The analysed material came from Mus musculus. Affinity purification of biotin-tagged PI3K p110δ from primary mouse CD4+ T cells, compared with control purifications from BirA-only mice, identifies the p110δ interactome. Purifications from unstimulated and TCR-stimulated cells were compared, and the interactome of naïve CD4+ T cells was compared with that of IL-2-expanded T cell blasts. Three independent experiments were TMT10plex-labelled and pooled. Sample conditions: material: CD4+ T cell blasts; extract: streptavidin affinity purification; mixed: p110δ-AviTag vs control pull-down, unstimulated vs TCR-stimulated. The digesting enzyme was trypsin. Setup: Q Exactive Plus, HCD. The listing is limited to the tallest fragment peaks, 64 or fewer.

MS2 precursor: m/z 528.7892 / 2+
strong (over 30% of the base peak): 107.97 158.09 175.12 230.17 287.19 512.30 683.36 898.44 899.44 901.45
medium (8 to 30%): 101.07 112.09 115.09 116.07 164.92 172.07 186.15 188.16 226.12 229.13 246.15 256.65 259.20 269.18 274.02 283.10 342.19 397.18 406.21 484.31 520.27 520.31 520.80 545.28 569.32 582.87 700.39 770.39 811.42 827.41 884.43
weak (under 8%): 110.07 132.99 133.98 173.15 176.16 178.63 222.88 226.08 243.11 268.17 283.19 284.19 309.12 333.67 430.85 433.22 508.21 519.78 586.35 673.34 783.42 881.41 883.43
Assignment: [+229.1629]-GPQGNQAR
Reliability: very high
Could also be: n/a
Explained intensity: 48%
Backbone bonds with an ion: 7 of 7
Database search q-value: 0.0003
Protein match: Autophagy-related protein 2 homolog B (Atg2b, Q80XK6)
Position in protein: 655-662
Protein's organism: Mus musculus
Precursor neutral mass: 1055.564 Da
Order not fixed by the main ion series: none
Peaks accounted for:
mz,ion
101.07,immonium Q
112.09,immonium R-NH3
158.09,y1-NH3
175.12,y1
229.13,y2-NH3
230.17,whole tag
246.15,y2
259.20,a1
287.19,b1
397.18,int(PQGN)
484.31,a3
512.30,b3
519.78,prec-H2O++
520.27,prec-NH3++
545.28,y5
569.32,b4
673.34,y6
683.36,b5
770.39,y7
783.42,a6
811.42,b6